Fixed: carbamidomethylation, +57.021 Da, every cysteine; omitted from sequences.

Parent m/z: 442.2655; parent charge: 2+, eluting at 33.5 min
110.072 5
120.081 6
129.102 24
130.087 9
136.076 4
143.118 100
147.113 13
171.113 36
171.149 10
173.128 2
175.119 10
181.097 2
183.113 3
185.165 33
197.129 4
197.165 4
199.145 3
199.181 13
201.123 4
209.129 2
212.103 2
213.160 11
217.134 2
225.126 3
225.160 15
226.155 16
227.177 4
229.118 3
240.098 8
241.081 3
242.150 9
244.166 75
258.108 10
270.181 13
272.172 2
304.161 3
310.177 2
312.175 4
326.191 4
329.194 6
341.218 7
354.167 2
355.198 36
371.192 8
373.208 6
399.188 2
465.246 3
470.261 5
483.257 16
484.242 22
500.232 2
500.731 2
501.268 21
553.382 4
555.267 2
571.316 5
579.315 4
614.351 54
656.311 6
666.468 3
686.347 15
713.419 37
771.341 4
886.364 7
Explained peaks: y1 (147.113), y2 (244.166), y3 (373.208), y4 (501.268), y5 (614.351), y6 (713.419), b2 (171.113), b3 (270.181), y1-H2O (129.102), y1-NH3 (130.087), y2-H2O (226.155), y3-H2O (355.198), y4-H2O (483.257), y4-NH3 (484.242), a2 (143.118), internal LV-CO (185.165), internal LV (213.160), internal QE-H2O (240.098), internal LQ (242.150), internal QE (258.108), internal VLQ (341.218), internal LQE (371.192), internal VLQE (470.261)
Possible peptides:
* GLVLQEPK (almost certain)
Modified residues: none
Formula: C40H70N10O12
Backbone bonds with an ion: 6 of 7
Organism: Homo sapiens
Precursor neutral mass: 882.516 Da

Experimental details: The sample under study is from Homo sapiens. Digestion: trypsin. Tandem mass spectra were obtained by HCD.